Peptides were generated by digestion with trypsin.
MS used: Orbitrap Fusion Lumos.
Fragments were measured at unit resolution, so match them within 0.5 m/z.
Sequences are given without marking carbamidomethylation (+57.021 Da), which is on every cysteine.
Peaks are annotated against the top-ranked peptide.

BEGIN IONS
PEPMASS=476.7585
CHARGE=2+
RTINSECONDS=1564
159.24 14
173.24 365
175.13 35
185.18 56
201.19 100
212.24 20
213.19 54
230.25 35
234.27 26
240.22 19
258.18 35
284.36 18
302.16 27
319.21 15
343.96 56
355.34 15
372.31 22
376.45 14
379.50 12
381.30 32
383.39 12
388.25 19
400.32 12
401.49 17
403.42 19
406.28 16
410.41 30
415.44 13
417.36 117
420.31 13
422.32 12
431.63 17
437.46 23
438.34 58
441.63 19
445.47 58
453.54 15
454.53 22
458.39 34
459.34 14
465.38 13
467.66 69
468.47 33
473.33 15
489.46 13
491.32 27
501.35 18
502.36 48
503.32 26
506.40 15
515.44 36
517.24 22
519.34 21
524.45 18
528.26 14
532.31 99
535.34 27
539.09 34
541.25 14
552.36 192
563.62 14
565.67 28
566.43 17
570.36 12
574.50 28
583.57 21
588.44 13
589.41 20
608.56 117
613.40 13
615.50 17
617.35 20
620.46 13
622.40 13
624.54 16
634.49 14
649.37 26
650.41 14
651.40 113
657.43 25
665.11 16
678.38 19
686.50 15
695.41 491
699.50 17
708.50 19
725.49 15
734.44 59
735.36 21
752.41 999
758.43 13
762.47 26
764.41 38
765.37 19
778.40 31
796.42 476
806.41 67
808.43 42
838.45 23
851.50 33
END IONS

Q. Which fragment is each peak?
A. 234.27 (y2 +SK); 381.30 (y3 +F); 438.34 (y4 +G); 552.36 (y5 +N); 651.40 (y6 +V); 752.41 (y7 +T); 851.50 (y8 +V); 201.19 (b2 +TV); 302.16 (b3 +T); 515.44 (b5 +VN); 806.41 (b8 +GFS); 535.34 (y5-NH3); 734.44 (y7-H2O); 417.36 (y8-H2O++); 173.24 (a2)

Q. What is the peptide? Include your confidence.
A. TVTVNGFSK [very strong, 99%]

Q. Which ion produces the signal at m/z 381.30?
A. m/z 381.30 is identified as y3, representing the last 3 residues (FSK), charge 1+.

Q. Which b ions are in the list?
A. b2, b3, b5 and b8.

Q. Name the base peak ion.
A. m/z 752.41 is y7: the last 7 residues (TVNGFSK), charge 1+.

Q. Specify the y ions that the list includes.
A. y2, y3, y4, y5, y6, y7 and y8.